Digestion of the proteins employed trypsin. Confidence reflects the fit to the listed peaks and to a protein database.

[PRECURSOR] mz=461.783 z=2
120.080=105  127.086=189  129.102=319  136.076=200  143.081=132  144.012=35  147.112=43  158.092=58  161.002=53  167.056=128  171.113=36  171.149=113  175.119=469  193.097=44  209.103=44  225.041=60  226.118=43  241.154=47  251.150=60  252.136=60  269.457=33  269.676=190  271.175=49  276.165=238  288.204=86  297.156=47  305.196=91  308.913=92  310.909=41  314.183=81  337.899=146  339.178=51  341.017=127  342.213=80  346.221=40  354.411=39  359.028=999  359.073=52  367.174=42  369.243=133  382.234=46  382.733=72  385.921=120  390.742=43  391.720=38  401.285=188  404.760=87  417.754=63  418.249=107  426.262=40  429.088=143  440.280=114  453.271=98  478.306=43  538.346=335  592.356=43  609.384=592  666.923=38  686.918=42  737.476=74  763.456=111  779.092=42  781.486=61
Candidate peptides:
- AAK[Carbamyl]AHLLR: 85%
Formula: C40H71N15O10; Calculated monoisotopic mass: 921.5508 Da; Share of listed intensity explained: 37%; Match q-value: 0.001; From protein: Uncharacterized protein (PTSG_01927, F2TZC9); Position in protein: 1228-1235; Organism: Salpingoeca rosetta; Precursor neutral mass: 921.551 Da
Peak annotations: 143.081 b2 | 158.092 y1-NH3 | 175.119 y1 | 269.676 y4 2+ | 271.175 y2-NH3 | 288.204 y2 | 297.156 b3-NH3 | 305.196 y5 2+ | 314.183 b3 | 382.234 y6-NH3 2+ | 390.742 y6 2+ | 401.285 y3 | 417.754 y7-NH3 2+ | 426.262 y7 2+ | 453.271 prec-NH3 2+ | 538.346 y4 | 592.356 y5-NH3 | 609.384 y5 | 763.456 y6-NH3